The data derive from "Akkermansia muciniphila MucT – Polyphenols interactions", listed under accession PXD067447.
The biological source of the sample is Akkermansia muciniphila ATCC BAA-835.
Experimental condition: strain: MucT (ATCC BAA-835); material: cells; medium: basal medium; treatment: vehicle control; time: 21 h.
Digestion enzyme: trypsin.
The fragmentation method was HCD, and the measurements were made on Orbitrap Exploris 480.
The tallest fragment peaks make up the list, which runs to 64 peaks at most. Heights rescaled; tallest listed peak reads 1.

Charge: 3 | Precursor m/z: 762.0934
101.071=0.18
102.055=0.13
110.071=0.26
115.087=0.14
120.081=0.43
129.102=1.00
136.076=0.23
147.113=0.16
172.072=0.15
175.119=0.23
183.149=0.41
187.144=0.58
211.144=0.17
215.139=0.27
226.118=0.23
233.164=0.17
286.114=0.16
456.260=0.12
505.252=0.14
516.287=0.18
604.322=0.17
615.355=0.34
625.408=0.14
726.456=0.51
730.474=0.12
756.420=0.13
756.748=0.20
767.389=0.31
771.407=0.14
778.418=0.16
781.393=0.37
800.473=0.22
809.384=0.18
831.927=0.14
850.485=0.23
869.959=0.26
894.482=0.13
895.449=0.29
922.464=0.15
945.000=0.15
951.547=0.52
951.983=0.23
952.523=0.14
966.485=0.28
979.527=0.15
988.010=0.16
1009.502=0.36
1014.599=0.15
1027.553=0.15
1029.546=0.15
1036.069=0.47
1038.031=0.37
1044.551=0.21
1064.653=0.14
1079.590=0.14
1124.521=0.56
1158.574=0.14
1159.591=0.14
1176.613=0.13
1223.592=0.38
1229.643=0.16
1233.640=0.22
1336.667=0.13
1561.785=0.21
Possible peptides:
#1 TILFRVPWIDDQGKVQVNR	0.90
Mass error: +4.2 ppm; Bonds covered: 7 of 18; Protein: Glutamate dehydrogenase (Amuc_2051, B2UP90); Residues: 59-77; Species: Akkermansia muciniphila; Observed mass: 2283.258 Da; Stretches of unproven order: T1-I2, L3-I9, D10-Q12, Q16-N18
Peak identities:
175.119	y1 +R
516.287	y4 +QVN
615.355	y5 +V
800.473	y7 +GK
1158.574	y10 +DDQ
215.139	b2 +TI
771.407	b13²⁺
456.260	y8-NH3²⁺
187.144	a2
756.420	prec-NH3³⁺
101.071	imm Q
120.081	imm F
756.748	prec-NH3³⁺ isotope
Looks chimeric with: NGNVYPTHGLGPIAQYMNLAR (3+, m/z 762.72): b2 172.072, b3 286.114, y5 604.322, y6 767.389, y7 895.449, y8 966.485, y10 1176.613, y11 1233.640